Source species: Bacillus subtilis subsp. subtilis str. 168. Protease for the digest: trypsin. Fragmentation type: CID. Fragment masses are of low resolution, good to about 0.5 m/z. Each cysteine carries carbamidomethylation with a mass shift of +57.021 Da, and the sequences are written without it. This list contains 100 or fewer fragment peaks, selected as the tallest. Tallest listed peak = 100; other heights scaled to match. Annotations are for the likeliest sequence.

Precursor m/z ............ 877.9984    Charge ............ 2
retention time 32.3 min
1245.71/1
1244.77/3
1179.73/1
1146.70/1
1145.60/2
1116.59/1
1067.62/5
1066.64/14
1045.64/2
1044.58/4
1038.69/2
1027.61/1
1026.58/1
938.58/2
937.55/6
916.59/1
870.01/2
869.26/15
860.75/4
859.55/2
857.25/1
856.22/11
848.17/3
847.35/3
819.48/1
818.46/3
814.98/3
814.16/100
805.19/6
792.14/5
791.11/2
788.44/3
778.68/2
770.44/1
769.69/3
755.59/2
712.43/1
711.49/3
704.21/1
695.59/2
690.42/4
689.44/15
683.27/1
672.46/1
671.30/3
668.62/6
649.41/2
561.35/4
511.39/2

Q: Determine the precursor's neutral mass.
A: Using (m/z − 1.00728) × 2, the mass is 1753.982 Da.

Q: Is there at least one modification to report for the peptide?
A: No, none.

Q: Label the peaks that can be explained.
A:
ion	m/z
y6	689.44
y7	818.46
y9	1044.58
y10	1145.60
y11	1244.77
y14²⁺	814.16
b5	511.39
b7	711.49
b9	937.55
b10	1066.64
b11	1179.73
prec-H2O²⁺	869.26
y6 isotope	690.42
b7 isotope	712.43
y7 isotope	819.48
b9 isotope	938.58
y9 isotope	1045.64
b10 isotope	1067.62
y10 isotope	1146.70
y11 isotope	1245.71

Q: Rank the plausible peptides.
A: AGLIRVTPEELRAMAK 99%

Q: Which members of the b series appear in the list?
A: b5, b7, b9, b10 and b11.

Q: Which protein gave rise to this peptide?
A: Protein YukE (yukE, C0SP85), residues 2 to 17.

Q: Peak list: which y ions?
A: y6, y7, y9, y10, y11 and y14.

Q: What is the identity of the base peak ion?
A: m/z 814.16 corresponds to y14²⁺, i.e. the last 14 residues (LIRVTPEELRAMAK), charge 2+.